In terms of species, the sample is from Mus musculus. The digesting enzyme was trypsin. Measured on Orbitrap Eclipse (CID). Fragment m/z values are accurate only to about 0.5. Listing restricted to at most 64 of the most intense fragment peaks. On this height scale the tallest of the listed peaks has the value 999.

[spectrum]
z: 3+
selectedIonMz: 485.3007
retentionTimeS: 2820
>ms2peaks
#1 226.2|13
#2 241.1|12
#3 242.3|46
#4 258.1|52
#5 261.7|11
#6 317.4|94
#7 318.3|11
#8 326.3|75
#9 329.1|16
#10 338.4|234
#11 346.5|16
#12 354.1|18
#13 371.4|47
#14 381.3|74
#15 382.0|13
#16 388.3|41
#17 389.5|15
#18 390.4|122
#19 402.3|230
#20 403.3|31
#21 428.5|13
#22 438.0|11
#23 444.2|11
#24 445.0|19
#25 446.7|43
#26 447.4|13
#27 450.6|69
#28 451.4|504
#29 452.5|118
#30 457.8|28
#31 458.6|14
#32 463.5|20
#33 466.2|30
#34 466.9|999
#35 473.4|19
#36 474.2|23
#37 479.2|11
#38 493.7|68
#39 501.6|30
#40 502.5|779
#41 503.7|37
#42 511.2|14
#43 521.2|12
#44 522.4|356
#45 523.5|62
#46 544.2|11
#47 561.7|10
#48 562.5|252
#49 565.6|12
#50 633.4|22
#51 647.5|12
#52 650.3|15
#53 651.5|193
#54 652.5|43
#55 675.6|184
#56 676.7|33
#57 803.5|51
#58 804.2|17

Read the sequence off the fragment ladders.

Since the precursor at m/z 485.3007 has charge 3+, its neutral mass is 1452.880 Da.

y fragments, read from the C-terminus, starting with one water and one proton (19.018):
y1 451.4: +432.4 = K(+304.21)
y2 522.4: +71.0 = A
y3 651.5: +129.1 = E
MH+ minus the last y ion: 802.4 = residues not identified by this step

b series, reading in from the N-terminus, initial value a proton (1.007):
b2 463.5: +462.5 = perhaps A + S, or G + T, after taking off the terminal +304.21 (order unknown)
b3 562.5: +99.0 = V
b4 675.6: +113.1 = L/I
b5 803.5: +127.9 = Q
From: last b ion; to: whole peptide (MH+ - H2O); difference: 632.4 = residues not identified by this step

Putting the steps together: [gap 462.5]VLQEAK[TMTpro]. This is not a full sequence. Leu and Ile weigh the same, so both are written L.

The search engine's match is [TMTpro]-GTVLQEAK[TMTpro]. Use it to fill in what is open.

462.5: [TMTpro]-GT, 462.276 by calculation
The peptide's calculated mass is 1452.880 Da.

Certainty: almost certain
Interpreted peaks: [(326.3, "y3^2"), (338.4, "b4^2"), (390.4, "y4^2"), (402.3, "b5^2"), (451.4, "y1"), (452.5, "y1 iso1"), (463.5, "b2"), (466.9, "b6^2"), (502.5, "b7^2"), (522.4, "y2"), (523.5, "y2 iso1"), (562.5, "b3"), (633.4, "y3-H2O"), (651.5, "y3"), (652.5, "y3 iso1"), (675.6, "b4"), (676.7, "b4 iso1"), (803.5, "b5")]